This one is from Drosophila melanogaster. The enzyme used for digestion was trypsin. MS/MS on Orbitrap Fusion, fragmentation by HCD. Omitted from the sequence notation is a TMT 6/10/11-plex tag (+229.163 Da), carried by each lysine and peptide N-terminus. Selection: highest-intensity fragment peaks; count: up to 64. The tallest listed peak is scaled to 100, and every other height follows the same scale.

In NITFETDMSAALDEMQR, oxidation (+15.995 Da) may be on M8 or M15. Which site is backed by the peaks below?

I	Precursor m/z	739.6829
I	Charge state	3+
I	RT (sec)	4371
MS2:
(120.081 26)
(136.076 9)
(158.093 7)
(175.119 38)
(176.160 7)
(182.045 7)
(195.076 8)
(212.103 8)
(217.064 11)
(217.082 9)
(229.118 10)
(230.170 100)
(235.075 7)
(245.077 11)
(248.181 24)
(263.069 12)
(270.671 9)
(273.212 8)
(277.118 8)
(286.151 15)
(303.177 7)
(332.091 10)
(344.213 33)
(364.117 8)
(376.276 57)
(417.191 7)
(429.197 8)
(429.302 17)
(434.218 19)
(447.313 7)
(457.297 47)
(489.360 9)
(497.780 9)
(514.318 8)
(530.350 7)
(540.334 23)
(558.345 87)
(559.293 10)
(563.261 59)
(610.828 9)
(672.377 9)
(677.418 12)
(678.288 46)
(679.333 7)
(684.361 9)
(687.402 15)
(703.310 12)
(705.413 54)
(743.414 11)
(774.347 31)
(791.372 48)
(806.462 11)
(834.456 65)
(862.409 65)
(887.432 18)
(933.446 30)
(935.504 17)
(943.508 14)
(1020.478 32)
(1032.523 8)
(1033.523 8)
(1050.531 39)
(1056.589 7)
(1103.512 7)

M8 bears the modification, and the peptide is NITFETDM[Oxidation]SAALDEMQR. The site that agrees with y4 at 563.261, y6 at 791.372 and y7 at 862.409 is M8 and not M15.

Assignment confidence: 99%
Ions assigned: 175.119 (y1) | 303.177 (y2) | 434.218 (y3) | 563.261 (y4) | 678.288 (y5) | 791.372 (y6) | 862.409 (y7) | 933.446 (y8) | 1020.478 (y9) | 344.213 (b1) | 457.297 (b2) | 558.345 (b3) | 705.413 (b4) | 834.456 (b5) | 935.504 (b6) | 1050.531 (b7) | 158.093 (y1-NH3) | 286.151 (y2-NH3) | 417.191 (y3-NH3) | 774.347 (y6-NH3) | 1103.512 (y10-CH4SO) | 540.334 (b3-H2O) | 687.402 (b4-H2O) | 1032.523 (b7-H2O) | 429.302 (a2) | 530.350 (a3) | 677.418 (a4) | 806.462 (a5) | 217.064 (internal M[Oxidation]S-H2O) | 217.082 (internal TD) | 229.118 (internal LD) | 235.075 (internal M[Oxidation]S) | 245.077 (internal DE) | 263.069 (internal DM[Oxidation]) | 277.118 (internal FE) | 364.117 (internal TDM[Oxidation]) | 429.197 (internal ALDE) | 120.081 (Imm-F) | 230.170 (whole tag) | 1033.523 (b7-H2O 13C)